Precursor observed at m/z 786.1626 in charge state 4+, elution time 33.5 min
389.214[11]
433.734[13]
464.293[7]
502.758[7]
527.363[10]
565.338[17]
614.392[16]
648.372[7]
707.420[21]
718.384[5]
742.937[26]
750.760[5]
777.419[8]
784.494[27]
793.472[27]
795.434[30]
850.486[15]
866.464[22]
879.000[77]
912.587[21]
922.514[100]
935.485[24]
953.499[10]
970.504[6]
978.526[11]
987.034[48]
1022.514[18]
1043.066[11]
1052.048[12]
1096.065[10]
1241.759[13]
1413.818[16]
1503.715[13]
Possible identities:
* TPAPVVTEASSEESGNTATAESIKGISPALVK 0.98
Molecular formula: C134H225N35O51
Theoretical neutral mass: 3140.6089 Da
Error: +4.0 ppm
Share of listed intensity explained: 86%
Bond coverage: 16 of 31
Precursor neutral mass: 3140.621 Da
Peak annotations: 464.29 -> internal PAPVV; 527.36 -> y5; 565.34 -> b6; 614.39 -> y6; 648.37 -> b7-H2O; 707.42 -> y14^2+; 742.94 -> y15^2+; 777.42 -> b8-H2O; 784.49 -> y8; 793.47 -> y16^2+; 795.43 -> b8; 850.49 -> y17^2+; 866.46 -> b9; 879.00 -> y18^2+; 912.59 -> y9; 922.51 -> y19^2+; 935.49 -> b10-H2O; 953.50 -> b10; 978.53 -> y20-NH3^2+; 987.03 -> y20^2+; 1022.51 -> b11-H2O; 1241.76 -> y12; 1413.82 -> y14

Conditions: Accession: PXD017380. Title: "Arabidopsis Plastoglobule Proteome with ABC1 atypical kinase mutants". The biological material was derived from Arabidopsis thaliana. Thylakoids pelleted from leaf homogenate; plastoglobules released by sonication and floated on sucrose, lyophilized; SDS-PAGE, lanes cut into 7 or 9 slices, in-gel trypsin digestion; label-free nano-LC-MS/MS on Q Exactive. Sample details: strain: Col-0; time: 2.5 weeks growth; medium: soil, 16 hour photoperiod. The proteins had been digested by trypsin. Instrument used: Q Exactive.